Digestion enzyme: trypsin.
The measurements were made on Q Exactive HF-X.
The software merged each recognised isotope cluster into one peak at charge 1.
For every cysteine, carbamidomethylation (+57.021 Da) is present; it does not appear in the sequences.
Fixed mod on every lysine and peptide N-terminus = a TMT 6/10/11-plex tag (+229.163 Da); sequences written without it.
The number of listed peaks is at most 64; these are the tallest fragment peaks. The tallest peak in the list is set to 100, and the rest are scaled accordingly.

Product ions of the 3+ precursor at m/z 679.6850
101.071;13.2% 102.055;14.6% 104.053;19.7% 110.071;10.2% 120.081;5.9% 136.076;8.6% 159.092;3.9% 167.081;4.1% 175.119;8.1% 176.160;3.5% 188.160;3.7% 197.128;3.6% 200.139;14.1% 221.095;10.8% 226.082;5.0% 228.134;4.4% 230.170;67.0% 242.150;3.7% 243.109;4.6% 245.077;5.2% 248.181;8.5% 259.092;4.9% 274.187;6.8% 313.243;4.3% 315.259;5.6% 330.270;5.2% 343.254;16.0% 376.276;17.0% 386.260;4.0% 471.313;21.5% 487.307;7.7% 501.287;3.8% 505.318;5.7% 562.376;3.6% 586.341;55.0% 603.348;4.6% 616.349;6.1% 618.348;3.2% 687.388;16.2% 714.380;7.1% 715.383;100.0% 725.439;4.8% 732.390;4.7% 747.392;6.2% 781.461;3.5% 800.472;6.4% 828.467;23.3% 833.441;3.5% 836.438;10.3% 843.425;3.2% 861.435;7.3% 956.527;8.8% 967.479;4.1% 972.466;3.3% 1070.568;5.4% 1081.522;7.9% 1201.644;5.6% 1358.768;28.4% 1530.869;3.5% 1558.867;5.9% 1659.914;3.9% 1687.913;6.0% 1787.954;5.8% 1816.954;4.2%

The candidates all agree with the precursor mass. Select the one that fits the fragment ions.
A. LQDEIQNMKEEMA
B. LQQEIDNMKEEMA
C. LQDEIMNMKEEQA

It's A: LQDEIQNMKEEMA. The b and y ion matches total 14 for A, 11 for B and 6 for C.

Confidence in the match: 99%
Ions assigned:
101.071 → immonium Q
102.055 → immonium E
104.053 → immonium M
221.095 → y2
230.170 → cleaved tag
242.150 → internal IQ
243.109 → internal QN
245.077 → internal DE
259.092 → internal EE
315.259 → a1
343.254 → b1
471.313 → b2
487.307 → internal KE
586.341 → b3
603.348 → internal NMK
616.349 → internal KEE
618.348 → internal MKE
687.388 → a4
715.383 → b4
732.390 → internal NMKE
747.392 → internal MKEE
800.472 → a5
828.467 → b5
836.438 → y5
956.527 → b6
967.479 → y6
1070.568 → b7
1081.522 → y7
1530.869 → a9
1558.867 → b9
1659.914 → a10
1687.913 → b10
1816.954 → b11